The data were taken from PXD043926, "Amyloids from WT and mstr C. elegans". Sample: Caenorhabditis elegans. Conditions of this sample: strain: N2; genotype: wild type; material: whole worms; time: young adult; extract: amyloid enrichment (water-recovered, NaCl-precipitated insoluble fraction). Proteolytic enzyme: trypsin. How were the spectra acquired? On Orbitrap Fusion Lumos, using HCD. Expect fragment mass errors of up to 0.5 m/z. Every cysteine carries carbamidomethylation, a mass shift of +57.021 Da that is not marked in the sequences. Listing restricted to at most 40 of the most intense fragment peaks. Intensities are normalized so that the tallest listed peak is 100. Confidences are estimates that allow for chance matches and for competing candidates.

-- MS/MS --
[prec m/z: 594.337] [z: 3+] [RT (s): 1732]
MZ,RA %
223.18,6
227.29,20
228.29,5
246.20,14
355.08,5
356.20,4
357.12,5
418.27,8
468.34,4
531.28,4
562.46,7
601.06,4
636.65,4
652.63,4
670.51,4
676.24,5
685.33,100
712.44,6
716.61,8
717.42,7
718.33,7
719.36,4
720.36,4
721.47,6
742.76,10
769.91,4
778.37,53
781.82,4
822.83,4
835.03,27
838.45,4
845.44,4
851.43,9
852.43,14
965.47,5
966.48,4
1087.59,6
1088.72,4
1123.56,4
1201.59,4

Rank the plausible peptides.
ILADPALNKQWLGDVK (confidence 99%)

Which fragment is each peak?
y2 = 246.20, y4 = 418.27, y5 = 531.28, y7 = 845.44, y9 = 1087.59, y10++ = 601.06, y11++ = 636.65, y12++ = 685.33, y13++ = 742.76, y14++ = 778.37, b2 = 227.29, y9 M+1 = 1088.72